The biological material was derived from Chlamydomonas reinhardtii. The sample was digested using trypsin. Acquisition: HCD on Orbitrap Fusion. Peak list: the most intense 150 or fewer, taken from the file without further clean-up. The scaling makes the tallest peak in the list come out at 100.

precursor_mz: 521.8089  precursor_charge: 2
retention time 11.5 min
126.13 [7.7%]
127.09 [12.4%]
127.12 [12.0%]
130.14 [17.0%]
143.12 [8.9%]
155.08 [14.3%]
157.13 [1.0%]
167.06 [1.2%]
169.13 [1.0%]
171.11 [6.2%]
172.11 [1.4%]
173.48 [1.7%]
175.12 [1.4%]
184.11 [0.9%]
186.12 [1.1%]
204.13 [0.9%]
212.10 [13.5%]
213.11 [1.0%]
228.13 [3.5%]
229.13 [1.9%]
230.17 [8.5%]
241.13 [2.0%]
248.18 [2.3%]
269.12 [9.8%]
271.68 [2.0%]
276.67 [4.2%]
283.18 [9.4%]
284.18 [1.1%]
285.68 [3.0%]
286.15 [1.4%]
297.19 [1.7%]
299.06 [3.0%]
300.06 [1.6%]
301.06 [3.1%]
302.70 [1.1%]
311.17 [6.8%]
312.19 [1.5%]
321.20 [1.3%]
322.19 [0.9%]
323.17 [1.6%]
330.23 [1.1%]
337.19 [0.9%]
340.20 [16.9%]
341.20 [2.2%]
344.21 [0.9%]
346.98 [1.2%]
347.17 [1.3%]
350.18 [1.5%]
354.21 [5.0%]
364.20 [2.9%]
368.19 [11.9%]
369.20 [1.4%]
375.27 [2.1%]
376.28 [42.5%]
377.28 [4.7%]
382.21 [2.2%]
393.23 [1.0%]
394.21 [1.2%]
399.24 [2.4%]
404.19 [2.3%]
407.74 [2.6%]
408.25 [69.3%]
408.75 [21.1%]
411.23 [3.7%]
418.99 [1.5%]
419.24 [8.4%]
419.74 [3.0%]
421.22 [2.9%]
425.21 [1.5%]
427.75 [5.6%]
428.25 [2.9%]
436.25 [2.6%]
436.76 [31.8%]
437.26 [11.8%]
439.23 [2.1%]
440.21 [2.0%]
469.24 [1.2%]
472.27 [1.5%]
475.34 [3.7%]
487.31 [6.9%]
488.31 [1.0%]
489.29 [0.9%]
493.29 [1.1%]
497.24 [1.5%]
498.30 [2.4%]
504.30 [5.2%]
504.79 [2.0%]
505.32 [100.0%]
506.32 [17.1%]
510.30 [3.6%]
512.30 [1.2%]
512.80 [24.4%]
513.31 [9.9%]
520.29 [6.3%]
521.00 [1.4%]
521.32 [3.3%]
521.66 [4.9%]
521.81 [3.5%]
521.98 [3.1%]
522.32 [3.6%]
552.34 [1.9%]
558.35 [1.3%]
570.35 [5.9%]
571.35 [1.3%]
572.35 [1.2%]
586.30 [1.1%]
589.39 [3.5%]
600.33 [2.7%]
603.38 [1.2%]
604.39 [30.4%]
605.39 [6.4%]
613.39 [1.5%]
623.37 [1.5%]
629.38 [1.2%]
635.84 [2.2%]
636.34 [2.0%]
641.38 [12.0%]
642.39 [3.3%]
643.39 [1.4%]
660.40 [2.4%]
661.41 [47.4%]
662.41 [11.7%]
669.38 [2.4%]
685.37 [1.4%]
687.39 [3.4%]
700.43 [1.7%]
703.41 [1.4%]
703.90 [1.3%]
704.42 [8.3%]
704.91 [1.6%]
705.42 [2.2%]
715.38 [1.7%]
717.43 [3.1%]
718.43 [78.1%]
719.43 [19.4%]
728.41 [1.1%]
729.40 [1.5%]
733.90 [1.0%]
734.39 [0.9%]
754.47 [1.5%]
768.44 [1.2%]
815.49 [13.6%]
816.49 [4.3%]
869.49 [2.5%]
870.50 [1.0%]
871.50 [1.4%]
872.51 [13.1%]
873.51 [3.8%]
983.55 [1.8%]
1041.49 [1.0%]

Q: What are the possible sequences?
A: GLGPGGVEK(tmt)
ID confidence: very high

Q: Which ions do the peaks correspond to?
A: {"376.28": "y_1", "505.32": "y_2", "604.39": "y_3", "661.41": "y_4", "718.43": "y_5", "815.49": "y_6", "408.25": "y_6++", "872.51": "y_7", "436.76": "y_7++", "493.29": "y_8++", "171.11": "b_2", "228.13": "b_3", "382.21": "b_5", "439.23": "b_6", "487.31": "y_2-H2O", "399.24": "y_6-H2O++", "427.75": "y_7-H2O++", "364.20": "b_5-H2O", "421.22": "b_6-H2O", "143.12": "a_2", "354.21": "a_5", "411.23": "a_6", "512.80": "precursor-H2O++", "521.81": "precursor++", "127.09": "int(GP-CO)", "155.08": "int(GP)", "212.10": "int(GPG)", "269.12": "int(GPGG)", "311.17": "int(PGGV)", "230.17": "intact tag", "126.13": "tag reporter", "127.12": "tag reporter", "130.14": "tag reporter", "213.11": "int(GPG) iso1", "377.28": "y_1 iso1", "408.75": "y_6++ iso1", "428.25": "y_7-H2O++ iso1", "437.26": "y_7++ iso1", "488.31": "y_2-H2O iso1", "506.32": "y_2 iso1", "513.31": "precursor-H2O++ iso1", "605.39": "y_3 iso1", "662.41": "y_4 iso1", "719.43": "y_5 iso1", "816.49": "y_6 iso1", "873.51": "y_7 iso1"}

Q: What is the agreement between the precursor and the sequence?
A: theoretical_mz=521.8084; error=+1.1 ppm.

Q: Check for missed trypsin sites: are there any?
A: None present.

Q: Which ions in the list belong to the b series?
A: b2, b3, b5 and b6.